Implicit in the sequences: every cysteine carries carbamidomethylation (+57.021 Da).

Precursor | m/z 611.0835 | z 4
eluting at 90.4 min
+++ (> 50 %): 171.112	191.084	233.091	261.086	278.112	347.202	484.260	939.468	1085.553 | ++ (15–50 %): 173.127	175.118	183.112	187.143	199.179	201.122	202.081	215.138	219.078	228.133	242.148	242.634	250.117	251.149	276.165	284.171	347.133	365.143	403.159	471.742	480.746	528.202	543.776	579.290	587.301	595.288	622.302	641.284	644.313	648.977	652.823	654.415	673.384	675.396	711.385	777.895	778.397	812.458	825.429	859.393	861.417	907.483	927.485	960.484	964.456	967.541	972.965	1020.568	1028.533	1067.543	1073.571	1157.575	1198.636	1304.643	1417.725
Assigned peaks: y10 at 1085.553, b2 at 171.112, y11 at 1198.636, y7 at 812.458, y8 at 927.485, y9 at 1028.533, y2 at 284.171, b3 at 242.148, y10-H2O at 1067.543
Rank 1: GLATQHPPTQVLIGTDSITNLHK, probability 0.90
Modified residues: none
Calculated mass: 2440.3074 Da
Share of listed intensity explained: 16%
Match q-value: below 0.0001
Order not fixed by the main ion series: G1-L2, T4-L12, S17-L21, H22-K23
Probably mixed in: YNSMSDSTHLFAFNNVQHATR [z=4] - y1 at 175.118, y2 at 276.165, b2 at 278.112, y3 at 347.202, b3 at 365.143, y4 at 484.260, y6 at 711.385, y7 at 825.429, y8 at 939.468, y10 at 1157.575, y11 at 1304.643, y12 at 1417.725

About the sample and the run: Organism: Sparus aurata. Recorded for this sample: material: skin mucus; treatment: hypoxia. The digestion used trypsin. The peptides were measured on Q Exactive.